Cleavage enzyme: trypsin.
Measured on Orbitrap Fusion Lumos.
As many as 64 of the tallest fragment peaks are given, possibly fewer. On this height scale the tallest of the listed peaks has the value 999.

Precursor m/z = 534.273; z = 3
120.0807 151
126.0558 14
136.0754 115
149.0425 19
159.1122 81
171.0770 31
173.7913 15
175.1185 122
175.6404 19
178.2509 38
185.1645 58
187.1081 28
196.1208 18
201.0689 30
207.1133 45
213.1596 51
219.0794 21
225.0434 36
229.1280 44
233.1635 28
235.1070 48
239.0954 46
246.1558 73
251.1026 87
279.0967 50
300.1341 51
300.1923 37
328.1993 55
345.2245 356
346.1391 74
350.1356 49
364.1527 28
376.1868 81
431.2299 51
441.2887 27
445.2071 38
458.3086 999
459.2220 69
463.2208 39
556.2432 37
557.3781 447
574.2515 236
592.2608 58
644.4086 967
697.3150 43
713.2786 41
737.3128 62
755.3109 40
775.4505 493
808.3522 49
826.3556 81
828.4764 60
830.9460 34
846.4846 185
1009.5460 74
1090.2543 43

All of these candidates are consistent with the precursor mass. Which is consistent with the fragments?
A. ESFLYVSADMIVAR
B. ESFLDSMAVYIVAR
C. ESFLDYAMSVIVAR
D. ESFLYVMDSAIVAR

C, i.e. ESFLDYAMSVIVAR.

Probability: 99%
Assignments: y1 175.1185; y2 246.1558; y3 345.2245; y4 458.3086; y5 557.3781; y6 644.4086; y7 775.4505; y8 846.4846; y9 1009.5460; b3 364.1527; b5 592.2608; b7 826.3556; y2-NH3 229.1280; y3-NH3 328.1993; y8-H2O 828.4764; b3-H2O 346.1391; b4-H2O 459.2220; b5-H2O 574.2515; b6-H2O 737.3128; b7-H2O 808.3522; int. SV-CO 159.1122; int. VI-CO 185.1645; int. SV 187.1081; int. MS-H2O 201.0689; int. SF-CO 207.1133; int. VI 213.1596; int. MS 219.0794; int. SF 235.1070; int. DY-CO 251.1026; int. DY 279.0967; int. SVI 300.1923; int. DYA 350.1356; int. FLD 376.1868; int. MSVI 431.2299; int. SFLD 463.2208; F immonium 120.0807; Y immonium 136.0754